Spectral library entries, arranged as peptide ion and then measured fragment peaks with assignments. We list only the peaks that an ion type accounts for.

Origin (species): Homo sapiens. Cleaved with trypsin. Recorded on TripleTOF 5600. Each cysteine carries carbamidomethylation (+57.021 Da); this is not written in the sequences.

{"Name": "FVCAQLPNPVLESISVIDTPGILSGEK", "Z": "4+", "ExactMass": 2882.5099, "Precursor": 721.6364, "productMz": [86.096, 219.147, 268.169, 330.166, 400.733, 407.176, 420.208, 473.222, 478.210, 533.297, 606.281, 691.365, 702.329, 703.398, 719.365, 800.451, 901.504, 930.467, 998.515, 1016.539, 1129.588, 1315.698], "I": [0.54, 0.22, 0.24, 0.20, 0.33, 0.22, 0.35, 0.23, 0.17, 0.43, 0.34, 0.25, 0.17, 0.43, 0.62, 1.00, 0.53, 0.40, 0.31, 0.56, 0.19, 0.21], "ann": ["immonium L/I", "a2", "internal PGI", "internal LES", "y8^2+", "b3", "y4", "internal CAQL", "b4", "y5", "b5", "a6", "b6-17", "y7", "b6", "y8", "y9", "b8", "y10-18", "y10", "y11", "y13"]}
Match probability: 0.99

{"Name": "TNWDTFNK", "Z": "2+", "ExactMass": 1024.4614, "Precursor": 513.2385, "productMz": [216.098, 261.156, 408.223, 500.178, 504.232, 509.279, 624.301, 810.369, 907.412, 924.433], "I": [0.76, 0.85, 0.52, 0.33, 0.61, 0.71, 0.86, 1.00, 0.50, 0.23], "ann": ["b2", "y2", "y3", "b4-17", "parent-18^2+", "y4", "y5", "y6", "y7-17", "y7"]}
Match probability: 0.99

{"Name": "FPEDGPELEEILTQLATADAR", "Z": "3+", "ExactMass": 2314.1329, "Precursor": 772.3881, "productMz": [86.097, 120.082, 175.117, 246.154, 361.185, 372.173, 432.219, 533.258, 586.299, 604.317, 717.391, 828.440, 845.458, 867.388, 885.391, 946.477, 996.427, 1014.427, 1059.596, 1125.489, 1143.493, 1256.564], "I": [0.22, 0.13, 0.13, 0.55, 0.16, 0.13, 0.25, 0.27, 0.14, 1.00, 0.49, 0.23, 0.36, 0.16, 0.15, 0.29, 0.29, 0.27, 0.25, 0.13, 0.42, 0.31], "ann": ["immonium L/I", "immonium F", "y1", "y2", "y3", "internal ELE", "y4", "y5", "y6-18", "y6", "y7", "y15-17^2+", "y8", "b8-18", "b8", "y9", "b9-18", "b9", "y10", "b10-18", "b10", "b11"]}
Match probability: 0.99

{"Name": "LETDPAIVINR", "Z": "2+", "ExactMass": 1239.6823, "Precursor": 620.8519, "productMz": [86.095, 175.118, 215.138, 243.132, 282.184, 381.253, 402.254, 501.316, 611.832, 614.395, 685.438, 782.485, 897.531, 998.582], "I": [0.18, 0.10, 0.51, 0.42, 0.11, 0.11, 0.14, 0.28, 0.06, 0.10, 0.20, 1.00, 0.26, 0.35], "ann": ["immonium L/I", "y1", "a2", "b2", "internal PAI", "internal PAIV", "y3", "y4", "parent-18^2+", "y5", "y6", "y7", "y8", "y9"]}
Match probability: 0.99